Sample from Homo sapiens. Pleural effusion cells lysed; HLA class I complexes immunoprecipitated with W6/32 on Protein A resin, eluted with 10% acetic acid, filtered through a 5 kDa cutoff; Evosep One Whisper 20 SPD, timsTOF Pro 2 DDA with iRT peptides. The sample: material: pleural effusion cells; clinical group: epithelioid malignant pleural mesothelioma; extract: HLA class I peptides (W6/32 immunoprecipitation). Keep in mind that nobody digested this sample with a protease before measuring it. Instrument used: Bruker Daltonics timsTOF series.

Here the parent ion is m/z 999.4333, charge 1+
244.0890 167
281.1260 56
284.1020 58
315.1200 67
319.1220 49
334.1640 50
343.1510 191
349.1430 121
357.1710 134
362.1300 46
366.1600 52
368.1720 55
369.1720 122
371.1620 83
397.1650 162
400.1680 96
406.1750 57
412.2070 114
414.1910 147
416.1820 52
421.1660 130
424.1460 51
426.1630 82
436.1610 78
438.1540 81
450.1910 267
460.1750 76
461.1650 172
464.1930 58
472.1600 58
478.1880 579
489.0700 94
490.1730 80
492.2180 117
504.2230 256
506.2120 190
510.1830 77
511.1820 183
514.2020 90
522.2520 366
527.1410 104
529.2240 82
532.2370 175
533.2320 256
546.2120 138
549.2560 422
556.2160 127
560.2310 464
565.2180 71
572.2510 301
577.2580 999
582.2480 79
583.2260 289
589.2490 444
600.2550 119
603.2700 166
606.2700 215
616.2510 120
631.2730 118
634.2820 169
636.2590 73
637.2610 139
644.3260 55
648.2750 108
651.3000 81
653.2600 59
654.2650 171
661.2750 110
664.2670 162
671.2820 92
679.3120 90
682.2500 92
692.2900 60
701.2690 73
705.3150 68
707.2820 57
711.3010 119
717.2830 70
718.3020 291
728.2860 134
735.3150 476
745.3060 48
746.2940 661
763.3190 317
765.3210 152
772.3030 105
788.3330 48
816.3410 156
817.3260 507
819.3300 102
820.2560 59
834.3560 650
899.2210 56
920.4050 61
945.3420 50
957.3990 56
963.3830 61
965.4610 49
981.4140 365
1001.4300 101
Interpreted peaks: b3 (349.1430), int. VGEA (357.1710), y3 (366.1600), int. ANEV (414.1910), a4 (450.1910), b4-H2O (460.1750), b4-NH3 (461.1650), b4 (478.1880), y5 (522.2520), a5 (549.2560), b5-NH3 (560.2310), b5 (577.2580), b6-H2O (616.2510), b6 (634.2820), y6 (651.3000), a7 (735.3150), b7-H2O (745.3060), b7-NH3 (746.2940), b7 (763.3190), y7 (765.3210), b8-H2O (816.3410), b8-NH3 (817.3260), y8-NH3 (819.3300), b8 (834.3560), prec-H2O (981.4140)
Candidate sequences:
#1 YANEVGEAF, firm, 99%
Modifications: none | Chemical formula: C45H62N10O16 | Monoisotopic mass: 998.4345 Da | Precursor error: -8.5 ppm | Order not shown by the fragments: Y1-A2